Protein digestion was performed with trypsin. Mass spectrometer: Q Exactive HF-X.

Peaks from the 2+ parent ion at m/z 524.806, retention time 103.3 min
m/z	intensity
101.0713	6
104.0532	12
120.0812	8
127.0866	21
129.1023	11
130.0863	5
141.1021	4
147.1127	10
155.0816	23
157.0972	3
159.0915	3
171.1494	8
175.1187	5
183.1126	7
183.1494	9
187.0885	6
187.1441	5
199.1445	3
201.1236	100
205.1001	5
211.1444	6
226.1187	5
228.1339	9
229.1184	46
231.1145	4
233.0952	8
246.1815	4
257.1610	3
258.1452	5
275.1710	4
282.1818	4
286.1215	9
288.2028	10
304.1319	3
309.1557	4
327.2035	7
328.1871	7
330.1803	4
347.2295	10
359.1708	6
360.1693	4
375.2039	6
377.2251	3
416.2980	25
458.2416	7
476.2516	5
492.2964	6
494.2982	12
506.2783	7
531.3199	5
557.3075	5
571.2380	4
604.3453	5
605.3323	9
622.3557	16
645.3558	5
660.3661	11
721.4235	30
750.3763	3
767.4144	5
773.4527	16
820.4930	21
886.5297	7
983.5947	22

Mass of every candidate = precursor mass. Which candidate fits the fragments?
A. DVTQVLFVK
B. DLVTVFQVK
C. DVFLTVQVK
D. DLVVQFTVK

Choice D, DLVVQFTVK. Matched b and y fragment ions: 2 for A, 6 for B, 2 for C and 9 for D.

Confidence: firm, 99%
Marked peaks:
mz,ion
101.0713,imm(Q)
120.0812,imm(F)
129.1023,y1-H2O
130.0863,y1-NH3
147.1127,y1
171.1494,VV-CO internal
199.1445,VV internal
201.1236,a2
228.1339,VQ internal
229.1184,b2
246.1815,y2
327.2035,VVQ internal
328.1871,b3
347.2295,y3
375.2039,VQF internal
476.2516,VQFT internal
494.2982,y4
604.3453,y5-H2O
605.3323,y5-NH3
622.3557,y5
721.4235,y6
820.4930,y7